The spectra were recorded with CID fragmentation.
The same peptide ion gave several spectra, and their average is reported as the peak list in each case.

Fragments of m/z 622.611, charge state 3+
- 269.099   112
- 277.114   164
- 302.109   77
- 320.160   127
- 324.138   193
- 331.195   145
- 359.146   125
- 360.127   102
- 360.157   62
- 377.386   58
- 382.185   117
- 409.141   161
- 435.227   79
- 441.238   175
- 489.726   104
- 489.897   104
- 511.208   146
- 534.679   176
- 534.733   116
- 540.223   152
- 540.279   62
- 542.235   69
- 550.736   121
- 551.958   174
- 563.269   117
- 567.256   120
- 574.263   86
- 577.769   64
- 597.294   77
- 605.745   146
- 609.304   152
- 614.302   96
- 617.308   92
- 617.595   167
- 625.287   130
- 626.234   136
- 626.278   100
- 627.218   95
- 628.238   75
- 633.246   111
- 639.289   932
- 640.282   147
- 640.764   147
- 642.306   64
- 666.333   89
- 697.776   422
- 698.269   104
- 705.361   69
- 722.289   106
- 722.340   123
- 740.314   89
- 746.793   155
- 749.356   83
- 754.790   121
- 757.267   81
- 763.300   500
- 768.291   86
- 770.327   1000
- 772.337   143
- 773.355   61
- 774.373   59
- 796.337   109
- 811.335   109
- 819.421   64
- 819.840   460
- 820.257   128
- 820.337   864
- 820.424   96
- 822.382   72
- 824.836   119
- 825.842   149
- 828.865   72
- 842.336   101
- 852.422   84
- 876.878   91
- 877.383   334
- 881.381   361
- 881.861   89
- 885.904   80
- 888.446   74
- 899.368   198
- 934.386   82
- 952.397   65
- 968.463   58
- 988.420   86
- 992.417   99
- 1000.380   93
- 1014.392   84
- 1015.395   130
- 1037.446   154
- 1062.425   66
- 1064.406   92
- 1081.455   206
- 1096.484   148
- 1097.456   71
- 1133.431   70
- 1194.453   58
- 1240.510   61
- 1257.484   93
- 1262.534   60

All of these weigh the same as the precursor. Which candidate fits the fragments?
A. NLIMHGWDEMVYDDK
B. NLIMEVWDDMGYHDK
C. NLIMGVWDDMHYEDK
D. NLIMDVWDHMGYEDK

Best fit: A

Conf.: 99%
Fragment ions: y3-H2O (359.146); y3-NH3 (360.127); internal EMV (360.157); internal IMH (382.185); y4 (540.223); b10-NH3²⁺ (605.745); b5 (609.304); y5 (639.289); y5 M+1 (640.282); b6 (666.333); y11²⁺ (697.776); y11²⁺ M+1 (698.269); y12-NH3²⁺ (754.790); y12²⁺ (763.300); y6 (770.327); y13-NH3²⁺ (811.335); y13²⁺ (819.840); y13²⁺ M+1 (820.337); b7 (852.422); y7 (899.368); y8 (1014.392); b9 (1096.484); y10 (1257.484)